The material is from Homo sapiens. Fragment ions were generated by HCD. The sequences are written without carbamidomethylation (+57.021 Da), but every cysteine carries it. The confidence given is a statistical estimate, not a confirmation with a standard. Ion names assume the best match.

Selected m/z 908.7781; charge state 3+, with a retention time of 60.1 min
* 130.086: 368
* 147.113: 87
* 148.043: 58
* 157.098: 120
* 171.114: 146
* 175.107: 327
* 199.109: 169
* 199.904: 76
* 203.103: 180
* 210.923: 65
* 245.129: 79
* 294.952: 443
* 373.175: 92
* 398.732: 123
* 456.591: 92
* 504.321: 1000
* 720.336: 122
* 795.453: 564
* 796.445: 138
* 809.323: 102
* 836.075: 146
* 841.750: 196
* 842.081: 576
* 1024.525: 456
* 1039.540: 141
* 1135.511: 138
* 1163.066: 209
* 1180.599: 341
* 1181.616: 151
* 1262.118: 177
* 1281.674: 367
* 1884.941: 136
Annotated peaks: y(1)+ at 147.11; y(4)+ at 504.32; y(7)+ at 795.45; y(9)+ at 1024.53; y(12)+ at 1281.67; y(1)-NH3+ at 130.09; internal GV at 157.10; internal PT-CO at 171.11; internal PT at 199.11; internal PF at 245.13; internal TGVD at 373.18
Top hit: [Acetyl]-TPTGWTLDQCIQTGVDNPGHPFIK
Match confidence: 0.90
Error: +4.1 ppm
Taxon: Homo sapiens
Neutral mass: 2723.312 Da